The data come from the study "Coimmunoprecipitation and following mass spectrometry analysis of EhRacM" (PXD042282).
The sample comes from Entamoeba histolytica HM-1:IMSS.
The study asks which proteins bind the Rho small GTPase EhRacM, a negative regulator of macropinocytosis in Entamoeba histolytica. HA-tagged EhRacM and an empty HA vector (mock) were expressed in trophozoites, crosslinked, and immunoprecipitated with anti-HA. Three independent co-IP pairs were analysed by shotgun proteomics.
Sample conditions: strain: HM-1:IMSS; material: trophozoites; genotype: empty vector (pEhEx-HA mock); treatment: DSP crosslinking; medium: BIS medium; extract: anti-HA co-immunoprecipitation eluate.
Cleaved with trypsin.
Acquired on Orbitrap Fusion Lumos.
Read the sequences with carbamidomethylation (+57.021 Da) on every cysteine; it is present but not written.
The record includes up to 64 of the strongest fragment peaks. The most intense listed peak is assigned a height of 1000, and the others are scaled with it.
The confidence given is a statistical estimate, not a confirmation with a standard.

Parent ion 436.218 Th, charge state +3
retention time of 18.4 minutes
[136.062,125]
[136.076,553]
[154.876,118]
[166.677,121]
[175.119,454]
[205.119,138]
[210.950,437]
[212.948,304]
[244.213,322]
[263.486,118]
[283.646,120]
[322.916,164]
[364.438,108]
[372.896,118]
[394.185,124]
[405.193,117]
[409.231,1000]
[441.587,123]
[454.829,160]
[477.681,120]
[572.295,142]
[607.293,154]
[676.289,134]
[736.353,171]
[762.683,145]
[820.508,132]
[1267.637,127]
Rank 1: HQQVNQYPHR (very high, 99%)
Chemical formula: C56H83N21O16
Matched intensity: 44%
Bonds covered: 5 of 9
Source protein: Exocyst complex component Sec8 (EHI_140290, C4M477)
Taxon: Entamoeba histolytica
Measured neutral mass: 1305.632 Da
Order taken from the database: H1-Q3, V4-N5, P8-H9
Matched peaks: 409.231 -> y3, 136.076 -> imm(Y), 175.119 -> y1, 607.293 -> b5, 572.295 -> y4, 205.119 -> y3++, 394.185 -> b3